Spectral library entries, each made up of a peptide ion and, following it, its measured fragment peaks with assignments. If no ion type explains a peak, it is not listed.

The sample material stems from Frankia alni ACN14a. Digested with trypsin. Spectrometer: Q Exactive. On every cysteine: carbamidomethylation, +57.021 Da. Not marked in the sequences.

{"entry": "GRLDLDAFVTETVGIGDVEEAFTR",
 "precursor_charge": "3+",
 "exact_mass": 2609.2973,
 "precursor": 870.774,
 "ions": [[183.113,4,"int. VT-H2O"],[201.124,7,"int. VT"],[213.087,9,"int. TE-H2O"],[231.097,7,"int. TE"],[276.167,7,"y2+"],[314.134,27,"int. TET-H2O"],[332.145,5,"int. TET"],[423.235,8,"y3+"],[442.238,5,"b4+"],[444.732,6,"b8++"],[494.271,21,"y4+"],[535.785,7,"b10-H2O++"],[544.790,8,"b10++"],[600.306,4,"b11-H2O++"],[623.314,15,"y5+"],[650.831,8,"b12-H2O++"],[659.835,4,"b12++"],[660.341,4,"b12++ isotope"],[670.352,16,"b6+"],[741.390,19,"b7+"],[752.357,19,"y6+"],[851.426,28,"y7+"],[860.462,4,"a8+"],[888.457,39,"b8+"],[959.531,10,"a9+"],[966.452,24,"y8+"],[987.526,48,"b9+"],[1023.475,100,"y9+"],[1070.562,7,"b10-H2O+"],[1088.573,11,"b10+"],[1136.559,19,"y10+"],[1175.572,4,"y11-H2O+"],[1193.581,87,"y11+"],[1217.620,11,"b11+"],[1274.636,4,"y12-H2O+"],[1292.652,13,"y12+"],[1300.656,19,"b12-H2O+"],[1318.666,9,"b12+"],[1389.740,4,"a13+"],[1393.698,8,"y13+"],[1417.730,5,"b13+"],[1474.757,17,"b14+"],[1623.778,4,"y15+"]]}
Conf.: very high

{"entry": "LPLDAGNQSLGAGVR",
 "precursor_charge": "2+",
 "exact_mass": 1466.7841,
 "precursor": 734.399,
 "ions": [[175.119,54,"y1+"],[183.149,91,"a2+"],[211.144,82,"b2+"],[326.171,60,"int. PLD"],[331.209,16,"y3+"],[397.209,28,"int. PLDA"],[439.255,27,"b4+"],[459.268,34,"y5+"],[572.350,17,"y6+"],[659.384,40,"y7+"],[668.853,10,"y14-H2O++"],[669.347,16,"y14-NH3++"],[677.857,91,"y14++"],[787.442,23,"y8+"],[901.486,21,"y9+"],[958.506,81,"y10+"],[1029.543,60,"y11+"],[1144.572,100,"y12+"],[1257.656,55,"y13+"]]}
Conf.: very high

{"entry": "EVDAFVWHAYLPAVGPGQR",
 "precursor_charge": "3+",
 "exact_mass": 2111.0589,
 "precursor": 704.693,
 "ions": [[159.092,8,"imm(W)"],[169.097,23,"int. PA"],[175.119,19,"y1+"],[183.149,11,"int. LP-CO"],[201.124,43,"a2+"],[209.104,6,"int. HA"],[211.108,12,"b2-H2O+"],[211.144,7,"int. LP"],[229.116,10,"b2+"],[268.164,7,"int. PAV"],[324.146,9,"int. WH"],[326.134,17,"b3-H2O+"],[334.138,9,"int. DAF"],[391.219,20,"y8++"],[395.181,10,"int. WHA"],[397.171,16,"b4-H2O+"],[457.253,21,"y4+"],[497.247,7,"y5-NH3+"],[514.273,48,"y5+"],[544.239,8,"b5-H2O+"],[613.342,36,"y6+"],[633.343,8,"y12++"],[643.315,7,"b6-H2O+"],[684.380,24,"y7+"],[781.432,100,"y8+"],[894.518,13,"y9+"],[966.449,8,"b8-H2O+"],[1055.496,8,"b9+"],[1057.581,17,"y10+"],[1128.615,23,"y11+"],[1200.548,15,"b10-H2O+"],[1218.568,8,"b10+"],[1265.673,10,"y12+"],[1313.631,7,"b11-H2O+"]]}
Conf.: very high